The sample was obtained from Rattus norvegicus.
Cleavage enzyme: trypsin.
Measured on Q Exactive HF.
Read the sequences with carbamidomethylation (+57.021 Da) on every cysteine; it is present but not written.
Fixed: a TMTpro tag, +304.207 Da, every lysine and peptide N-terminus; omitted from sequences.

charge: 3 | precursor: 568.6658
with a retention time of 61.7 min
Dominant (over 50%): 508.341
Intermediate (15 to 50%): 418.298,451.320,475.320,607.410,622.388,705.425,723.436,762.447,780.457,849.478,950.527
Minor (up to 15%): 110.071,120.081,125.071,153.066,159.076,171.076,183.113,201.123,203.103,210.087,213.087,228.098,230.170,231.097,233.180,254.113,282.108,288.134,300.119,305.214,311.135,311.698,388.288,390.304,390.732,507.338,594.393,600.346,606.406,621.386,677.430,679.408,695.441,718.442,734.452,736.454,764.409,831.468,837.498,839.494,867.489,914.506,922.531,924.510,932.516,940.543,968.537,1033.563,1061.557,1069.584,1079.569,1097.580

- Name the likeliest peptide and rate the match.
    IGFTGSTEVGK (0.99)

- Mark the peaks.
  Imm-F 120.081, int. TG 159.076, int. TE-CO 203.103, int. TE-H2O 213.087, int. TE 231.097, cleaved tag 305.214, a1 390.304, b1 418.298, y1 451.320, b2 475.320, y2 508.341, a3 594.393, y3 607.410, b3 622.388, a4 695.441, b4-H2O 705.425, y4-H2O 718.442, b4 723.436, y4 736.454, b5-H2O 762.447, b5 780.457, y5 837.498, a6 839.494, b6-H2O 849.478, b6 867.489, a7 940.543, b7-H2O 950.527, b7 968.537, a8 1069.584, b8-H2O 1079.569, b8 1097.580

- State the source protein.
  Cytosolic 10-formyltetrahydrofolate dehydrogenase (Aldh1l1, P28037), residues 646 to 656; the same sequence is also encoded elsewhere (other genes: 1).

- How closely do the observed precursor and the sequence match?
  Referenced to the computed m/z of 568.6656, the error is +0.3 ppm.

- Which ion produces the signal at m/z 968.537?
  The ion observed at m/z 968.537 is b7. It represents the first 7 residues (IGFTGST), charge 1+.

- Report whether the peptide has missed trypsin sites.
  No, none.